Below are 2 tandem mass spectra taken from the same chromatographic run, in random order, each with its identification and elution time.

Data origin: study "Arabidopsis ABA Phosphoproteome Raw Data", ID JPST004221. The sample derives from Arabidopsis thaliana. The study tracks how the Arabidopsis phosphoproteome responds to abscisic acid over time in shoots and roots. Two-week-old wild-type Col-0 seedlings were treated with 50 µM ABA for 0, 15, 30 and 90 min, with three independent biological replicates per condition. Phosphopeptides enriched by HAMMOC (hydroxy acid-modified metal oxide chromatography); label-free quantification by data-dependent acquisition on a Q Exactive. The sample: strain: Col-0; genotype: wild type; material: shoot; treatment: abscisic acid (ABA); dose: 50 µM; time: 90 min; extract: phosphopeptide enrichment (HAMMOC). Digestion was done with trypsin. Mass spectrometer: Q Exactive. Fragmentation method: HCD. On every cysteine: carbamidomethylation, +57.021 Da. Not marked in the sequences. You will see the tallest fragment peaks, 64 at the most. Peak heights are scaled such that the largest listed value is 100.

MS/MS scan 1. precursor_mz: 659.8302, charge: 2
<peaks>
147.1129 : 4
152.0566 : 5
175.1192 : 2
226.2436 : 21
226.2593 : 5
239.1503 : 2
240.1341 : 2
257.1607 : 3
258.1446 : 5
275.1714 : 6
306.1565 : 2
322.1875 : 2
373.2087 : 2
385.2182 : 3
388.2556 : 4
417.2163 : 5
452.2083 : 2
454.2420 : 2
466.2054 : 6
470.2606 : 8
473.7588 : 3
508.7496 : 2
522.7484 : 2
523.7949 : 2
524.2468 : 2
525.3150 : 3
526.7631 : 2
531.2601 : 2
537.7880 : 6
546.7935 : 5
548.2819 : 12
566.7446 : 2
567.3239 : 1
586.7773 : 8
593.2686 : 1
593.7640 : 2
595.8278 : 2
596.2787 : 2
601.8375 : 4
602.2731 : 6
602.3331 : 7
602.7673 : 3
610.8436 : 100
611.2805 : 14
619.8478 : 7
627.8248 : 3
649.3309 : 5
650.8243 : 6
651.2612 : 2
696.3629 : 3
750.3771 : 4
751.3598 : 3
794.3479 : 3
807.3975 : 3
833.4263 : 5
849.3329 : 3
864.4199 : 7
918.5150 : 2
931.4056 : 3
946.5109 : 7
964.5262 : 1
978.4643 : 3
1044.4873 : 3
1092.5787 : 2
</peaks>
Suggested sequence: RVES(ph)LEHLQK, firm, 99%
Interpreted peaks: y1 at 147.11, b2-NH3 at 239.15, y2-H2O at 257.16, y2-NH3 at 258.14, y2 at 275.17, b3 at 385.22, y3 at 388.26, b7-H3PO4^2 at 417.22, b4-H3PO4 at 454.24, b7^2 at 466.21, b8-H3PO4^2 at 473.76, b8^2 at 522.75, y4 at 525.32, b9-H3PO4^2 at 537.79, b5-H3PO4 at 567.32, b9^2 at 586.78, precursor-H3PO4^2 at 610.84, precursor-H2O^2 at 650.82, b6-H3PO4 at 696.36, b6 at 794.35, b7-H3PO4 at 833.43, b7 at 931.41, b8-H3PO4 at 946.51, b8 at 1044.49
RT (min): 31.4

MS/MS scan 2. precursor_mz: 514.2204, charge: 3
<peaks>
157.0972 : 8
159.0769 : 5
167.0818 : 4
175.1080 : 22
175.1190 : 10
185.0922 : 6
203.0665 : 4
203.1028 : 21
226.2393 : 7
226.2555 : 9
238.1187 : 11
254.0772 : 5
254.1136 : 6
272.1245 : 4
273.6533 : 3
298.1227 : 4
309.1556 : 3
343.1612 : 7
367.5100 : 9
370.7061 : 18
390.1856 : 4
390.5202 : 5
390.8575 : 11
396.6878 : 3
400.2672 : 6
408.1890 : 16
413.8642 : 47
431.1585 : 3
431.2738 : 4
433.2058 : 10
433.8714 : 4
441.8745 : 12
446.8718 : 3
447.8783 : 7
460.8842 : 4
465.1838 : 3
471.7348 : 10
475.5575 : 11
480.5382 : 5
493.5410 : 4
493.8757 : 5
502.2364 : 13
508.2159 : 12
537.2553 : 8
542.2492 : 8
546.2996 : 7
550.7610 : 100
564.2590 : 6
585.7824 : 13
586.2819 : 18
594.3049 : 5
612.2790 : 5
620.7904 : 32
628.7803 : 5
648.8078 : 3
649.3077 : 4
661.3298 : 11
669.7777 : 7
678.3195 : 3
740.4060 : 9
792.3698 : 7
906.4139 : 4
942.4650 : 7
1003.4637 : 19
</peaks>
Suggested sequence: TTS(ph)APPNMDDQKR, firm, 99%
Interpreted peaks: a2 at 175.11, y1 at 175.12, b2-H2O at 185.09, b2 at 203.10, b3-H3PO4 at 272.12, y4^2 at 273.65, int. PPN at 309.16, b4-H3PO4 at 343.16, y6^2 at 396.69, y3 at 431.27, y12^3 at 480.54, y8^2 at 502.24, precursor-H2O^3 at 508.22, y9-NH3^2 at 542.25, y4 at 546.30, y9^2 at 550.76, y10^2 at 586.28, y11-H3PO4^2 at 620.79, y5 at 661.33, y11^2 at 669.78, y6 at 792.37, y7 at 906.41, y8 at 1003.46
RT (min): 22.9